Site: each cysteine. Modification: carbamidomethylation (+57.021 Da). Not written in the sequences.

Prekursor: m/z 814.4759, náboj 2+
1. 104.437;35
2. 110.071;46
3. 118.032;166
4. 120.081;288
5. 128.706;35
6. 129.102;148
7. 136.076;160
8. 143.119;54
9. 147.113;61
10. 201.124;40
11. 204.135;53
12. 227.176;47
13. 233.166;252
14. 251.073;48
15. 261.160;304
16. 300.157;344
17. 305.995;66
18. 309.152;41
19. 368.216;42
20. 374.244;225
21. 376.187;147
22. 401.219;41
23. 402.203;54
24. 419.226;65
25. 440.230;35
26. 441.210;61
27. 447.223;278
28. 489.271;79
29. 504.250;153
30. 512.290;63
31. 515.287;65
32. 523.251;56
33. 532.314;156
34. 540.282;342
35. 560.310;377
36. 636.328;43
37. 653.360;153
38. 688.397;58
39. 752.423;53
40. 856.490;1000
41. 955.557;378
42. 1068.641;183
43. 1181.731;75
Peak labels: 147.113 y_1 +K, 204.135 y_2 +G, 688.397 y_7, 856.490 y_9 +PA, 955.557 y_10 +V, 1068.641 y_11 +I, 1181.731 y_12 +L, 300.157 b_3 +ADL, 447.223 b_4 +F, 560.310 b_5 +L, 129.102 y_1-H2O, 532.314 a_5, 227.176 internal LI, 233.166 internal LF-CO, 261.160 internal LF, 374.244 internal LFL, 376.187 internal DLF, 441.210 internal PASAN, 489.271 internal DLFL, 540.282 internal PASANV, 120.081 immonium F
ID: ADLFLIVPASANVIGK, probability 0.99
Chemical formula: C76H126N18O21
Precursor error: +1.7 ppm
Share of listed intensity explained: 76%
Bond coverage: 8 of 15
Protein's organism: Clostridioides difficile

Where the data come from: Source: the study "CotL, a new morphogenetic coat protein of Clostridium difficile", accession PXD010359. Derived from Clostridioides difficile 630. Sample conditions: strain: 630; material: spores; extract: total spore proteins, urea 8 M. The protease used was trypsin. Setup: Q Exactive HF, HCD.